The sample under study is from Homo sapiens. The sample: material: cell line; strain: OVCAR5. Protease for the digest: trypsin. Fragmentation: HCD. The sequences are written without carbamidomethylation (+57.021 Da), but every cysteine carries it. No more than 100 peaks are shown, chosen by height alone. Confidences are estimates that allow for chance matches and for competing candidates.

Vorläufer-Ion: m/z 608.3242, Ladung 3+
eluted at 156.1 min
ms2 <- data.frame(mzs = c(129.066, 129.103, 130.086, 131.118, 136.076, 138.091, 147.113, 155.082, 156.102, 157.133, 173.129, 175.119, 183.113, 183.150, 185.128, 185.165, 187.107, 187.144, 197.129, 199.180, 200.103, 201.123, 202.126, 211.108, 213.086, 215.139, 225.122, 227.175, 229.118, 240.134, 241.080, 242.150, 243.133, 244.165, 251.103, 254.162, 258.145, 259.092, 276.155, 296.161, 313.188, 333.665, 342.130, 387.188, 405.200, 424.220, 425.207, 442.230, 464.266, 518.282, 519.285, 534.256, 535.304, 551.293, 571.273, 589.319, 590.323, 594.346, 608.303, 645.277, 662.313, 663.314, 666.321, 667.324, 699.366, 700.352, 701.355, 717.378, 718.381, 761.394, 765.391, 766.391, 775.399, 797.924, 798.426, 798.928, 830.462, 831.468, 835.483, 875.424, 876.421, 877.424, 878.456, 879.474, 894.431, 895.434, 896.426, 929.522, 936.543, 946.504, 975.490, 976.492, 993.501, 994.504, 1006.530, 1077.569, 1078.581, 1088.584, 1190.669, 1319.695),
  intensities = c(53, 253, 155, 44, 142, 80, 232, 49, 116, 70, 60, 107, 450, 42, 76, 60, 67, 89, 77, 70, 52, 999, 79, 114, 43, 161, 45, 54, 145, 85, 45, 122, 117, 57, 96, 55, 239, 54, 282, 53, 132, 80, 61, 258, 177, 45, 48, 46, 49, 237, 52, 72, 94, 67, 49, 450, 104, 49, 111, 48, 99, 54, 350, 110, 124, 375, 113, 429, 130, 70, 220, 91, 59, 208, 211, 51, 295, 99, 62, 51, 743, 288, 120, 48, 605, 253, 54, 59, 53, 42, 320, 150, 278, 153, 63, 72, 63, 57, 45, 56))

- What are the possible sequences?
  EVPRAPEDVIQALEEK, secure, 99%

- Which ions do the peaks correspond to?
  y1-H2O (129.103), y1-NH3 (130.086), y1 (147.113), int AL-CO (157.133), int AL (185.128), int VP (197.129), int QA (200.103), a2 (201.123), a2 isotope (202.126), b2-H2O (211.108), int LE-CO (215.139), int LE-H2O (225.122), b2 (229.118), int EE-H2O (241.080), int IQ (242.150), int LE (243.133), int PR (254.162), y2-H2O (258.145), int EE (259.092), y2 (276.155), int IQA (313.188), int PED (342.130), y3-H2O (387.188), y3 (405.200), int QALE (442.230), b4-H2O (464.266), y4 (518.282), y4 isotope (519.285), b5-H2O (535.304), int PRAPE (551.293), y5 (589.319), y5 isotope (590.323), int PRAPED (666.321), int PRAPED isotope (667.324), y6-H2O (699.366), y6-NH3 (700.352), y6-NH3 isotope (701.355), y6 (717.378), y6 isotope (718.381), b7-H2O (761.394), y14++ (797.924), y14++ isotope (798.426), y14++ 2nd isotope (798.928), y7 (830.462), y7 isotope (831.468), b8-H2O (876.421), b8-H2O isotope (877.424), b8 (894.431), b8 isotope (895.434), y8 (929.522), b9-H2O (975.490), b9-H2O isotope (976.492), b9 (993.501), b9 isotope (994.504)

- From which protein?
  RNA N(6)-adenosine-methyltransferase METTL16 (METTL16, Q86W50), residues 394 to 409.